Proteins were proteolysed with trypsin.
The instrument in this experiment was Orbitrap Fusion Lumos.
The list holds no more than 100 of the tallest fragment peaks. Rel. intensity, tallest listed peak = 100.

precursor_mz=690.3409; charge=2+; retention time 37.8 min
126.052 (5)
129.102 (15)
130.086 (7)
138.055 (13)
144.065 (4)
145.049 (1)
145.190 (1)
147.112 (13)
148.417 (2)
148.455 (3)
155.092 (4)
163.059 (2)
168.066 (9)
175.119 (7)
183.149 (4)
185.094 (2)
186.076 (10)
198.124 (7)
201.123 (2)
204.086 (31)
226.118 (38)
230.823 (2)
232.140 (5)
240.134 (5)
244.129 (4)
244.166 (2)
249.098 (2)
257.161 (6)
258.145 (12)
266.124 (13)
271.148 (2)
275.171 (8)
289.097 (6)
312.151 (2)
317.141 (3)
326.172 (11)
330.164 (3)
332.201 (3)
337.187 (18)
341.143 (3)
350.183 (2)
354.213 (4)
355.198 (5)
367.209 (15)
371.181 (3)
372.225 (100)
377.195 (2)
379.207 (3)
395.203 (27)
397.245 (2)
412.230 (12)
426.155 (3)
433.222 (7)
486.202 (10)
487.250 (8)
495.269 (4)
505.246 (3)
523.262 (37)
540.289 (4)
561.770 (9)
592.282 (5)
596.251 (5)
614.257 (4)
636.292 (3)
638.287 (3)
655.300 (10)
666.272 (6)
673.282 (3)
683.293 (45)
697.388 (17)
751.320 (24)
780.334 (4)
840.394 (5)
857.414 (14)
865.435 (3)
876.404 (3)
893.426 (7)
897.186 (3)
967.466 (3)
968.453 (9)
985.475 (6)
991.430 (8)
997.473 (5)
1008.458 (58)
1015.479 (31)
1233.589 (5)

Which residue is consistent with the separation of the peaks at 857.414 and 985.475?
Taking the difference yields 128.061, in agreement with glutamine (Q), residue mass 128.059.

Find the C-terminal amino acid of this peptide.
Lysine, written K.

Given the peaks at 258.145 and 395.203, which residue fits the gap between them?
Taking the difference yields 137.058, in agreement with histidine (H), residue mass 137.059.

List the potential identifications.
1. SGLHQC[Carbamidomethyl]PIDPQK (confidence 99%)

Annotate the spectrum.
y1 147.112
y2 275.171
y3 372.225
y4 487.250
y6 697.388
y7 857.414
y8 985.475
y9²⁺ 561.770
b3 258.145
b4 395.203
b5 523.262
b6 683.293
b8 893.426
b9 1008.458
y1-H2O 129.102
y1-NH3 130.086
y2-H2O 257.161
y3-H2O 354.213
y3-NH3 355.198
y7-NH3 840.394
y8-H2O 967.466
y8-NH3 968.453
b3-H2O 240.134
b4-H2O 377.195
b5-H2O 505.246
b6-NH3 666.272
b8-NH3 876.404
b9-NH3 991.430
a4 367.209
a5 495.269
a6 655.300
a8 865.435
internal PQ-CO 198.124
internal PQ 226.118
internal HQ 266.124
internal QC[Carbamidomethyl] 289.097
internal PID 326.172
internal DPQ 341.143
internal LHQ 379.207
internal HQC[Carbamidomethyl] 426.155
internal C[Carbamidomethyl]PID 486.202